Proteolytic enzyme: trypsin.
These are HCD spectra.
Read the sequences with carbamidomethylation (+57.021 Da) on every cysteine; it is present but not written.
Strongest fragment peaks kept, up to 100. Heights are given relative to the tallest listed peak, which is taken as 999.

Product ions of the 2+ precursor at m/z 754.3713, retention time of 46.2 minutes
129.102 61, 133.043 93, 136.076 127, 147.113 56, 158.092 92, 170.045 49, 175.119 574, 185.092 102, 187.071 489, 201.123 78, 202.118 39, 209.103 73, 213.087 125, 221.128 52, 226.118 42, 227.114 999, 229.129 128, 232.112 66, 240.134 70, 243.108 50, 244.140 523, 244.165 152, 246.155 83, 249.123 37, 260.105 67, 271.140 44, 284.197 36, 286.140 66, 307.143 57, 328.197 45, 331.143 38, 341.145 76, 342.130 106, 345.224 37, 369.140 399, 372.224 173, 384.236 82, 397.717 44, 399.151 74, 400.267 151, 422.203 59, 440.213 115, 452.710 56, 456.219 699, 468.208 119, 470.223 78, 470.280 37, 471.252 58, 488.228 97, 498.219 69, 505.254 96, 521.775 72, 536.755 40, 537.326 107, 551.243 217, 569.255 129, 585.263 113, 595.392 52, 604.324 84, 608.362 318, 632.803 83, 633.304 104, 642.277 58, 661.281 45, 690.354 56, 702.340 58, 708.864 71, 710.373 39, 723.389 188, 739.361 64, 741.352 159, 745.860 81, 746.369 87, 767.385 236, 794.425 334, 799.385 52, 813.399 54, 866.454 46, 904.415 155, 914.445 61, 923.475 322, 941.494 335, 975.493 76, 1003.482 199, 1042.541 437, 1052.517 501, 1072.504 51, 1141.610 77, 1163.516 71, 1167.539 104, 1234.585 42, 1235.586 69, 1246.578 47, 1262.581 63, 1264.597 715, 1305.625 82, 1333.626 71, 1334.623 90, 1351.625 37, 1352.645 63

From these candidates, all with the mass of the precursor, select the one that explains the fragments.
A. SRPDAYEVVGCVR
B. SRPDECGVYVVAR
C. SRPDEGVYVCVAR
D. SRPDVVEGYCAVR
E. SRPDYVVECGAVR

C; SRPDEGVYVCVAR. Per candidate, the matched b and y ions number 8 for A, 14 for B, 23 for C, 12 for D and 10 for E.

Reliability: near certain
Marked peaks: 227.114 -> b2-NH3+, 1264.597 -> y11+, 456.219 -> b4+, 175.119 -> y1+, 244.140 -> b2+, 1052.517 -> y9+, 187.071 -> internal EG, 923.475 -> y8+, 767.385 -> y6+, 1003.482 -> b9+, 741.352 -> b7+, 904.415 -> b8+, 229.129 -> y2-NH3+, 136.076 -> imm(Y), 213.087 -> internal PD, 585.263 -> b5+, 342.130 -> internal PDE, 633.304 -> y11++ isotope, 1167.539 -> y10+, 185.092 -> internal PD-CO, 488.228 -> y4-NH3+, 505.254 -> y4+, 133.043 -> imm(C(cam)), 158.092 -> y1-NH3+, 1334.623 -> b12+ isotope, 604.324 -> y5+, 246.155 -> y2+, 632.803 -> y11++, 1305.625 -> a12+, 745.860 -> parent-NH3++, 975.493 -> a9+, 399.151 -> internal PDEG, 1333.626 -> b12+, 1163.516 -> b10+, 498.219 -> internal PDEGV, 260.105 -> internal VC, 232.112 -> internal VC-CO, 286.140 -> internal EGV, 1262.581 -> b11+, 702.340 -> y12-NH3++, 642.277 -> b6+, 452.710 -> b8++, 1246.578 -> y11-H2O+, 866.454 -> y7+, 661.281 -> internal PDEGVY, 328.197 -> y3-NH3+, 1234.585 -> a11+, 331.143 -> internal CVA, 345.224 -> y3+